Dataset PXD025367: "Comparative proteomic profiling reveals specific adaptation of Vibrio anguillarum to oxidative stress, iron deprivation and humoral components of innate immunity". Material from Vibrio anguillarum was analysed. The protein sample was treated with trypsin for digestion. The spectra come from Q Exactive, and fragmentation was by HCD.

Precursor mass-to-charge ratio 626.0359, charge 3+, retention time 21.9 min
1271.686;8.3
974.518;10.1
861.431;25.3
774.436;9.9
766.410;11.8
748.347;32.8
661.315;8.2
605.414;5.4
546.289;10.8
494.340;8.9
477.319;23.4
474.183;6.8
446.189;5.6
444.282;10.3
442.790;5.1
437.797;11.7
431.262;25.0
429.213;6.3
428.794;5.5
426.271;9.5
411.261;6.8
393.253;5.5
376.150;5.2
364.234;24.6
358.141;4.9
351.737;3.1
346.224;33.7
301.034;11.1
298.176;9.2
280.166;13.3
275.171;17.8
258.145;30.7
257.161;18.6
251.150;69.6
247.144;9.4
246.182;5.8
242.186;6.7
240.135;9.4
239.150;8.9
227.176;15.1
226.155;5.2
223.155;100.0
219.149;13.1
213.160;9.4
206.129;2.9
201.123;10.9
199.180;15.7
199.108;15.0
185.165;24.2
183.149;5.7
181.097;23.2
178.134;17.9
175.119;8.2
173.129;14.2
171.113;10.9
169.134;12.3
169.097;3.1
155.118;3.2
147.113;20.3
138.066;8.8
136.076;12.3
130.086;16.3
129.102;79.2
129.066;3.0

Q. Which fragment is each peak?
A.
ion	m/z
y1-H2O	129.102
y1-NH3	130.086
y1	147.113
PT-CO internal	171.113
TV-CO internal	173.129
PT-H2O internal	181.097
VI-CO internal	185.165
PT internal	199.108
IL-CO internal	199.180
TV internal	201.123
VI internal	213.160
a2	223.155
KP internal	226.155
IL internal	227.176
IK internal	242.186
b2	251.150
y2-H2O	257.161
y2-NH3	258.145
y2	275.171
PTV-H2O internal	280.166
PTV internal	298.176
b3-H2O	346.224
b6(2+)	351.737
b3	364.234
b7-H2O(2+)	393.253
PTVI internal	411.261
KPTV internal	426.271
y4	431.262
b8-H2O(2+)	442.790
b4	477.319
y5	546.289
b5	605.414
y6	661.315
y7	748.347
y8	861.431
y9	974.518
y12	1271.686

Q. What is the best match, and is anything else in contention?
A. HILIKPTVILSDDGVQK - confident, 99%

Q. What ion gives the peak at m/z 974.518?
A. m/z 974.518 is due to y9, that is, the last 9 residues (ILSDDGVQK), charge 1+.

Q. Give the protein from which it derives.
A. Chaperone SurA (surA, A0ABR9Z609), residues 287 to 303.

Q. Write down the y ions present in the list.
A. y1, y2, y4, y5, y6, y7, y8, y9 and y12.

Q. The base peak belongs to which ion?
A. For m/z 223.155, the assignment is a2: the first 2 residues (HI), charge 1+, minus CO.